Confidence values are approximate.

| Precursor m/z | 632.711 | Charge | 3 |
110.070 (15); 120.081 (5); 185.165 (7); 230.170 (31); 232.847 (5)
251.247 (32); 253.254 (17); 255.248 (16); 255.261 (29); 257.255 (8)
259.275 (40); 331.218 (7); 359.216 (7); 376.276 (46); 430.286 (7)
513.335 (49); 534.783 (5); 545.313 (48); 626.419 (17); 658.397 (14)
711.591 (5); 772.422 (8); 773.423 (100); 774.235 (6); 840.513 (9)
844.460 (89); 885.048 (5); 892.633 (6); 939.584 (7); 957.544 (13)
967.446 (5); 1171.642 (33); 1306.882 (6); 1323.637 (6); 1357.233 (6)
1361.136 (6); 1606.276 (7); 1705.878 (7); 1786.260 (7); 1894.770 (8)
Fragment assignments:
H immonium: 110.070
intact tag: 230.170
b1: 331.218
y1: 376.276
b2: 430.286
y2: 513.335
b3: 545.313
y3: 626.419
b4: 658.397
b5: 773.423
y5: 840.513
b6: 844.460
y6: 939.584
b7: 957.544
b9: 1171.642
Proposed sequence: [TMT6plex]-TVDIDAIVDVIHK[TMT6plex] (0.99)
Chemical formula: C80[13C]8H148N18[15N]2O25
Bonds covered: 12 of 12
Order not fixed by the main ion series: none

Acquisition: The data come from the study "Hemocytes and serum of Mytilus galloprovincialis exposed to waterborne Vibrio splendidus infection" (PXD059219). Taxonomy: Mytilus galloprovincialis. Sample details: run type: fraction series; material: hemocytes; tmt mix: 5 control and 5 Vibrio splendidus infected pools; fraction: high pH fraction 5. The protein sample was treated with trypsin for digestion. Recorded on LTQ Orbitrap Elite.